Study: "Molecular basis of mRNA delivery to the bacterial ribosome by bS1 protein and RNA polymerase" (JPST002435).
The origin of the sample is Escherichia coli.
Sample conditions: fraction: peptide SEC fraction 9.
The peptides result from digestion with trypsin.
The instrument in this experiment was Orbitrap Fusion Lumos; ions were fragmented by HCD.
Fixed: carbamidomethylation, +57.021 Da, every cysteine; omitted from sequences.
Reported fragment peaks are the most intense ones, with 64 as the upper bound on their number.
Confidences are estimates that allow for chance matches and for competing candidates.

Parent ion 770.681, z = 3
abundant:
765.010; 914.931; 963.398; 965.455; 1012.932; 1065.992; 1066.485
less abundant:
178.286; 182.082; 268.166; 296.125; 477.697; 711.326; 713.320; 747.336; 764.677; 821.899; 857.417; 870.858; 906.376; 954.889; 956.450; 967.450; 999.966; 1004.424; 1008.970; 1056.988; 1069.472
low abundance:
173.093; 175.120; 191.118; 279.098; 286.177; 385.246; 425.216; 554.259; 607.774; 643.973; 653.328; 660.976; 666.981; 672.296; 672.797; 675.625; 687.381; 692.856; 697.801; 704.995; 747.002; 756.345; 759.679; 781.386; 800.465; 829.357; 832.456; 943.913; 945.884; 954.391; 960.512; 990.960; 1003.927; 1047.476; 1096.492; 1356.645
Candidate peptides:
1) ATIVNAGSSDFLEGEQVEYSR with a calcium ion in place of two protons (+37.947 Da) (unlocalised) [90%]
From protein: DNA-directed RNA polymerase subunit beta' (rpoC, P0A8T8); Position in protein: 1264-1284
Peak assignments:
ion	m/z
y1	175.120
y3	425.216
y4	554.259
y5	653.328
y6	781.386
y8	967.450
y9	1096.492
y11	1356.645
y15^2	870.858
y16^2	906.376
y17^2	963.398
y18^2	1012.932
y18^3	675.625
y19^2	1069.472
y19^3	713.320
y20^3	747.002
b2	173.093
b3	286.177
b4	385.246
b10	954.391
y17-NH3^2	954.889
y18-H2O^2	1003.927
y18-NH3^2	1004.424
b3-H2O	268.166
precursor-H2O^3	764.677
precursor-NH3^3	765.010
y20^3+i	747.336